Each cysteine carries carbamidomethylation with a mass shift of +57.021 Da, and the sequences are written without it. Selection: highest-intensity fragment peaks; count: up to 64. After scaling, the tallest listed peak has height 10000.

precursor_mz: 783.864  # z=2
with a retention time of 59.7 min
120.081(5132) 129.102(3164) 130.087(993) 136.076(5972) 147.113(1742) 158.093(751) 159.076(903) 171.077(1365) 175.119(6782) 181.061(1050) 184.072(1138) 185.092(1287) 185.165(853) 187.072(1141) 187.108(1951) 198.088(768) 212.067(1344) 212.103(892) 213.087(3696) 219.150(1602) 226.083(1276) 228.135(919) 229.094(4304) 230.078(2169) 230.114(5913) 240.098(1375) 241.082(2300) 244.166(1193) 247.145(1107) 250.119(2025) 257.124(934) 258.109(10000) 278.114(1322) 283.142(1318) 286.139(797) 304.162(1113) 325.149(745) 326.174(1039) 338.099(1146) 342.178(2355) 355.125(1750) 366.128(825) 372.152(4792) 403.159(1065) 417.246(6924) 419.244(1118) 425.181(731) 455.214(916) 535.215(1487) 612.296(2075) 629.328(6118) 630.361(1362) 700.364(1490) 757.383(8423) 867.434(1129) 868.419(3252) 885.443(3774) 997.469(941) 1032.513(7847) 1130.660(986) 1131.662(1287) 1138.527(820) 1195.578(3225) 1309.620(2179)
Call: NE(me)NYFQGAPDIER
ID confidence: 0.90
Mods: methylation on E2
Cleavages seen: 10 of 12
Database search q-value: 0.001
Organism: Treponema denticola
Neutral mass: 1565.713 Da
Order taken from the database: N1-E2, P9-D10
Annotation:
120.081(5132) [imm(F)] 129.102(3164) [none] 130.087(993) [none] 136.076(5972) [imm(Y)] 147.113(1742) [none] 158.093(751) [y1-NH3] 159.076(903) [none] 171.077(1365) [none] 175.119(6782) [y1] 181.061(1050) [none] 184.072(1138) [none] 185.092(1287) [int. PD-CO] 185.165(853) [none] 187.072(1141) [none] 187.108(1951) [none] 198.088(768) [none] 212.067(1344) [none] 212.103(892) [none] 213.087(3696) [int. PD] 219.150(1602) [none] 226.083(1276) [none] 228.135(919) [none] 229.094(4304) [none] 230.078(2169) [none] 230.114(5913) [a2] 240.098(1375) [b2-H2O] 241.082(2300) [b2-NH3] 244.166(1193) [none] 247.145(1107) [none] 250.119(2025) [int. NY-CO] 257.124(934) [int. QGA] 258.109(10000) [b2] 278.114(1322) [int. NY] 283.142(1318) [none] 286.139(797) [none] 304.162(1113) [y2] 325.149(745) [none] 326.174(1039) [int. PDI] 338.099(1146) [none] 342.178(2355) [none] 355.125(1750) [b3-NH3] 366.128(825) [none] 372.152(4792) [b3] 403.159(1065) [none] 417.246(6924) [y3] 419.244(1118) [none] 425.181(731) [int. NYF] 455.214(916) [int. PDIE] 535.215(1487) [b4] 612.296(2075) [y5-NH3] 629.328(6118) [y5] 630.361(1362) [none] 700.364(1490) [y6] 757.383(8423) [y7] 867.434(1129) [y8-H2O] 868.419(3252) [y8-NH3] 885.443(3774) [y8] 997.469(941) [none] 1032.513(7847) [y9] 1130.660(986) [none] 1131.662(1287) [none] 1138.527(820) [none] 1195.578(3225) [y10] 1309.620(2179) [y11]

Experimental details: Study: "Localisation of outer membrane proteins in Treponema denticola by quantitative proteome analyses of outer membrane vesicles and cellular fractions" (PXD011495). Derived from Treponema denticola ATCC 35405. The sample: strain: ATCC 35405. The peptides result from digestion with trypsin. The peptide ions were fragmented by HCD; the mass spectrometer was Q Exactive.